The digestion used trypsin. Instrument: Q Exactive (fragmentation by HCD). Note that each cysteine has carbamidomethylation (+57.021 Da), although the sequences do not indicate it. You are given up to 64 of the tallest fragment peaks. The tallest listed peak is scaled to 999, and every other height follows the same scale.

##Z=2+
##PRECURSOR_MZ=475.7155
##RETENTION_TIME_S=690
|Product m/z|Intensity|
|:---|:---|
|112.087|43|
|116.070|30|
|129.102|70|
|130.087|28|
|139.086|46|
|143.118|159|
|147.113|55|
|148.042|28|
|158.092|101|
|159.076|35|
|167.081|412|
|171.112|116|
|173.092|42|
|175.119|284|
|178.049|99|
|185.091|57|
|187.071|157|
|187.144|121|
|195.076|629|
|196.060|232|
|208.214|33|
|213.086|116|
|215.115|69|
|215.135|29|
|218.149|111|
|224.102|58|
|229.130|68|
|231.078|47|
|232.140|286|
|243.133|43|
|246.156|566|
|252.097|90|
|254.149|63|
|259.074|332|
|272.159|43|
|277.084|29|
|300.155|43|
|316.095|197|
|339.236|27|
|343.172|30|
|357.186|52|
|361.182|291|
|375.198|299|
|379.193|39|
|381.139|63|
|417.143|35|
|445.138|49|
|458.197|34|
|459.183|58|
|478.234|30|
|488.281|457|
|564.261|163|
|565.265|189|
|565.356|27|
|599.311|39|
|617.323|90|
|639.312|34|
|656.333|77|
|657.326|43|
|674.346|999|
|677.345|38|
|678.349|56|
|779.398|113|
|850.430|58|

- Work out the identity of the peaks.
  112.087: Imm-R-NH3
158.092: y1-NH3
159.076: int GE-CO
175.119: y1
187.071: int GE
213.086: b2-CH4SO
229.130: y2-NH3
243.133: int EL
246.156: y2
259.074: b2-H2O
277.084: b2
300.155: int GEL
316.095: b3-H2O
357.186: y3-H2O
375.198: y3
445.138: b4-H2O
488.281: y4
599.311: y5-H2O
617.323: y5
656.333: y6-H2O
674.346: y6

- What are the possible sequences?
  EM(+15.99)GELEAR (prob. 98%)